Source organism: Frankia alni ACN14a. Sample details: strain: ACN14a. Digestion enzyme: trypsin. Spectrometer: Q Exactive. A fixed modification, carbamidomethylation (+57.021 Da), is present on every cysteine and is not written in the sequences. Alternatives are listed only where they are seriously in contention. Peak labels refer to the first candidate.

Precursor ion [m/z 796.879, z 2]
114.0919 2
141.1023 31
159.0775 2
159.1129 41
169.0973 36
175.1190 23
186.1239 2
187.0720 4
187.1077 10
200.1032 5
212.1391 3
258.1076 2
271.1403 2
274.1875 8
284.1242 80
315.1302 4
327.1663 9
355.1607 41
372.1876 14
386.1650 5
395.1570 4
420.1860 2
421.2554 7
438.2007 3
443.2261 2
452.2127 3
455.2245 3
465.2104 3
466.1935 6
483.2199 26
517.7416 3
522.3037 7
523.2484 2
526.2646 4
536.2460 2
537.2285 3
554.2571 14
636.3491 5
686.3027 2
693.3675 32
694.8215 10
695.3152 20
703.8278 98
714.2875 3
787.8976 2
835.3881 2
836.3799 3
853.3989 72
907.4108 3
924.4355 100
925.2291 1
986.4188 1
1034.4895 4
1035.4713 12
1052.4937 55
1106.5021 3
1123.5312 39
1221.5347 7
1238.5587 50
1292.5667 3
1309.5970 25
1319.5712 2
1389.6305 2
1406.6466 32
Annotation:
* 159.0775 = int. AD-28
* 159.1129 = a2
* 169.0973 = b2-18
* 175.1190 = y1
* 187.0720 = int. AD
* 187.1077 = b2
* 200.1032 = int. AQ
* 258.1076 = int. ADA
* 271.1403 = int. AQA
* 274.1875 = y2
* 284.1242 = int. PAD
* 315.1302 = int. DAQ
* 355.1607 = int. PADA
* 386.1650 = int. ADAQ
* 420.1860 = int. GNTF
* 421.2554 = y3
* 452.2127 = b5-18
* 483.2199 = int. PADAQ
* 517.7416 = y9-18^2+
* 522.3037 = y4
* 523.2484 = b6-18
* 554.2571 = int. PADAQA
* 636.3491 = y5
* 693.3675 = y6
* 694.8215 = y13-18^2+
* 695.3152 = y13-17^2+
* 703.8278 = y13^2+
* 835.3881 = y7-18
* 836.3799 = y7-17
* 853.3989 = y7
* 907.4108 = y8-17
* 924.4355 = y8
* 1034.4895 = y9-18
* 1035.4713 = y9-17
* 1052.4937 = y9
* 1106.5021 = y10-17
* 1123.5312 = y10
* 1221.5347 = y11-17
* 1238.5587 = y11
* 1292.5667 = y12-17
* 1309.5970 = y12
* 1319.5712 = b13
* 1389.6305 = y13-17
* 1406.6466 = y13
Sequence: SVPADAQACGNTFVR, almost certain
Mods: only the fixed ones
Chemical formula: C66H105N21O23S
Calculated mass: 1591.7413 Da
Share of listed intensity explained: 90%
Cleavages seen: 13 of 14
Source protein: Amino acid ABC transporter (FRAAL3532, Q0RJY5)
Location: 119-133
Taxon: Frankia alni
Order not fixed by the main ion series: S1-V2